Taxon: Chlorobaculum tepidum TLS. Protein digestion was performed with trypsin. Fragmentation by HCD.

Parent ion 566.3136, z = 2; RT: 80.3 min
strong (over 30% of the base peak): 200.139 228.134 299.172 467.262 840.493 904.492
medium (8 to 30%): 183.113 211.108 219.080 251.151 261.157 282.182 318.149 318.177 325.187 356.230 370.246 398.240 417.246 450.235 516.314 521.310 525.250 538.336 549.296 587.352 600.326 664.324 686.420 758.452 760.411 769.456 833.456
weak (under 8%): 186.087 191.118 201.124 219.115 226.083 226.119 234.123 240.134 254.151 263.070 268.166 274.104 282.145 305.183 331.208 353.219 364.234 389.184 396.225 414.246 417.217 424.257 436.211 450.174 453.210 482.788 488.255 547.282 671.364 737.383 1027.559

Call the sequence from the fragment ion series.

Precursor record: m/z 566.3136 | charge 2+ | neutral mass 1130.613 Da.

Reading the y ions from the C-terminus, with water plus a proton (19.018) as the start:
y2 261.157: +242.139 = possibly E + L/I, or K + N
y3 318.177: +57.020 = G
y4 417.246: +99.069 = V
y5 516.314: +99.068 = V
y6 587.352: +71.038 = A
y7 686.420: +99.068 = V
y8 833.456: +147.036 = M(+15.99)
y9 904.492: +71.036 = A
Remaining mass between the last y ion and MH+: 227.13 = possibly A + R, or L/I + N, or Q + V

Stepping through the b ions from the N-terminus, beginning from a proton (1.007):
b2 228.134: +227.127 = possibly A + R, or L/I + N, or Q + V
b3 299.172: +71.038 = A

Putting the steps together: {227.127}AM[Oxidation]VAVVG{242.139}. This is not a full sequence.

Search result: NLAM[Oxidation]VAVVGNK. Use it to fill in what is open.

227.127: NL, 227.127 by calculation
242.139: NK, 242.138 by calculation
The whole peptide comes to 1130.612 Da, against 1130.613 measured.

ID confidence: confident, 99%
Identified fragments: 261.157 is y2 +NK, 318.177 is y3 +G, 417.246 is y4 +V, 516.314 is y5 +V, 587.352 is y6 +A, 686.420 is y7 +V, 833.456 is y8 +M[Oxidation], 904.492 is y9 +A, 228.134 is b2 +NL, 299.172 is b3 +A, 769.456 is y8-CH4SO, 840.493 is y9-CH4SO, 211.108 is b2-NH3, 282.145 is b3-NH3, 200.139 is a2, 219.080 is int(AM[Oxidation]), 318.149 is int(AM[Oxidation]V), 389.184 is int(AM[Oxidation]VA), 417.217 is int(M[Oxidation]VAV)